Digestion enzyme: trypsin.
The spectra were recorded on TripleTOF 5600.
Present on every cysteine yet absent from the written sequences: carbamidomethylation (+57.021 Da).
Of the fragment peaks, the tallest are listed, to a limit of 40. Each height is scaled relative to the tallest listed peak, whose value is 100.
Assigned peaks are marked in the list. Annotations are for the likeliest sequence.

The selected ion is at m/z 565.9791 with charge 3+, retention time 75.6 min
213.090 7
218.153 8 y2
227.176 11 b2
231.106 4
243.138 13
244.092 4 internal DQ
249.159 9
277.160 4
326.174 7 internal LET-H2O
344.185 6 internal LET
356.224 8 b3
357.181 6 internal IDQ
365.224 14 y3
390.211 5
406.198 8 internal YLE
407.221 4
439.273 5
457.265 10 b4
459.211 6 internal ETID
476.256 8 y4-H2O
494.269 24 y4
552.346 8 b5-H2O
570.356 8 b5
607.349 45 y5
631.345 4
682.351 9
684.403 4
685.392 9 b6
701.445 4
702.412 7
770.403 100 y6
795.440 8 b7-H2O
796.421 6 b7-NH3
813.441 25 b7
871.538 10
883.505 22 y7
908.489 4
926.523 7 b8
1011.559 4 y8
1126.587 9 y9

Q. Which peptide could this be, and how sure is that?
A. LLETIDQLYLEFAK - 99%

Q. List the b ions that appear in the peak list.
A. b2, b3, b4, b5, b6, b7 and b8.

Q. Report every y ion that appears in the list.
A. y2, y3, y4, y5, y6, y7, y8 and y9.

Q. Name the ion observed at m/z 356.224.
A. m/z: 356.224 | Ion: b3 | Description: the first 3 residues (LLE), charge 1+